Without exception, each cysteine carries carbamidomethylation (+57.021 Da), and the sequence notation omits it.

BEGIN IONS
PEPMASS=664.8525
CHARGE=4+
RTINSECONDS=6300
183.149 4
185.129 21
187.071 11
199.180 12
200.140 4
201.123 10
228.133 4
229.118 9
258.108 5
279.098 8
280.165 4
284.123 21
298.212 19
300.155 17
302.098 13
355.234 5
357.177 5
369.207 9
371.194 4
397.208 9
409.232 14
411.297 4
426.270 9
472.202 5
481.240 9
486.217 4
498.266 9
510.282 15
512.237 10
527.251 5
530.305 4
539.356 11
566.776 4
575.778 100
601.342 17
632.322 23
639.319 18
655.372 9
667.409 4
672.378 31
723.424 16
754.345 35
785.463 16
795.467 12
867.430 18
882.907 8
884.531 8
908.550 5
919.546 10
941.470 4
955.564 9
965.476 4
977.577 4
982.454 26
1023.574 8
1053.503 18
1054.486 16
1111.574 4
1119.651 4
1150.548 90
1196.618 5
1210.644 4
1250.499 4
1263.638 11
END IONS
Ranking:
* LALLQQAGLDADALLPADIDETPHR, near certain
Calculated mass: 2655.3868 Da | Mass error: -2.2 ppm | Protein: dTTP/UTP pyrophosphatase (maf, A0ABX6EGI0) | Protein positions: 22-46 | Neutral mass: 2655.381 Da | Order taken from the database: L1-A2, A7-G8, A11-L14, P23-R25
Annotation: 575.778 is y10++; 1150.548 is y10; 754.345 is y6; 982.454 is y8; 632.322 is y11++; 185.129 is b2; 284.123 is internal PAD; 298.212 is b3; 1053.503 is y9; 867.430 is y7; 639.319 is y5; 300.155 is internal LDA; 510.282 is y4; 409.232 is y3; 302.098 is internal DAD; 795.467 is b8; 539.356 is b5; 1263.638 is y11; 187.071 is internal DA; 201.123 is internal LD-CO; 512.237 is internal PADID; 397.208 is internal LPAD; 229.118 is internal LD; 426.270 is internal ALLQ; 1023.574 is b10; 357.177 is internal AGLD; 355.234 is internal LLQ; 527.251 is y9++; 908.550 is b9; 258.108 is internal ADA; 411.297 is b4; 566.776 is y10-H2O++; 371.194 is internal ADAL; 667.409 is b6
Probable second peptide in the scan: GNLNVISDAGVAVLAANAGLR (3+, m/z 665.70): 498.266 is b5; 530.305 is y5; 601.342 is y6; 672.378 is y7; 785.463 is y8; 884.531 is y9; 941.470 is b10; 955.564 is y10; 1111.574 is b12; 1210.644 is b13

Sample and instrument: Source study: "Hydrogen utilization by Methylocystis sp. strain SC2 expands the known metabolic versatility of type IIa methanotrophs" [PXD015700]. Material from Methylocystis hydrogenophila was analysed. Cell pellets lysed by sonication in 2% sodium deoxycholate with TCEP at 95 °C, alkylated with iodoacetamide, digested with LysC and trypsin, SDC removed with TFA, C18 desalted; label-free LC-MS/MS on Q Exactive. Enzyme used for proteolysis: trypsin. Acquisition instrument: Q Exactive.